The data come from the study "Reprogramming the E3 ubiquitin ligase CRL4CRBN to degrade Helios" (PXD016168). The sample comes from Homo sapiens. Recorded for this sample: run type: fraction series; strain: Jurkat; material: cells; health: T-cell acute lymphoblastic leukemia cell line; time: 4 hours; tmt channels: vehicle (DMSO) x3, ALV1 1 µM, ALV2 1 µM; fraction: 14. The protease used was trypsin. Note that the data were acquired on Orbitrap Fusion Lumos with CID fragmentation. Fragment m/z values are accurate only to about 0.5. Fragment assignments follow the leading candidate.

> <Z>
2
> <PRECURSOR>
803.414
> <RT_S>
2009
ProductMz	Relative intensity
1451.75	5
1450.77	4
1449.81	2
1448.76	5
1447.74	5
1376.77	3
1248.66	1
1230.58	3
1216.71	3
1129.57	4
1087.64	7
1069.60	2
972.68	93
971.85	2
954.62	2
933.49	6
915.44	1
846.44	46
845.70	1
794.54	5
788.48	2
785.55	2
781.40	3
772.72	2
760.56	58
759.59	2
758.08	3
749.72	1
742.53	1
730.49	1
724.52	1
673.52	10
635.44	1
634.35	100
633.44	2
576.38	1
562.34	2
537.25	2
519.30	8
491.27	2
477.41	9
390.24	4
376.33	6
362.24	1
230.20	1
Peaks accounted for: y1 +K(tmt) = 376.33; y2 +T = 477.41; y4 +PV = 673.52; y5 +S = 760.56; y7 +PD = 972.68; y8 +D = 1087.64; y9 +E = 1216.71; b1 +(tmt)-C(cam) = 390.24; b2 +E = 519.30; b3 +D = 634.35; b5 +PD = 846.44; b6 +S = 933.49; b8 +PV = 1129.57; b9 +T = 1230.58; y5-H2O = 742.53; y7-H2O = 954.62; y8-H2O = 1069.60; b6-H2O = 915.44; a1 = 362.24; a2 = 491.27; precursor-H2O 2+ = 794.54; b3 isotope = 635.44
Match: (tmt)-C(cam)EDPDSPVTK(tmt), 99%
Modifications: a TMT 6/10/11-plex tag on the N-terminus, carbamidomethylation on C1 and a TMT 6/10/11-plex tag on K10; Molecular formula: C62[13C]8H114N14[15N]2O24S; Theoretical neutral mass: 1604.8122 Da; Share of listed intensity explained: 87%; Cleavages seen: 7 of 9; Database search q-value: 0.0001; Source protein: tRNA-specific adenosine deaminase 1 (ADAT1, Q9BUB4); Taxon: Homo sapiens; Stretches of unproven order: P4-D5, P7-V8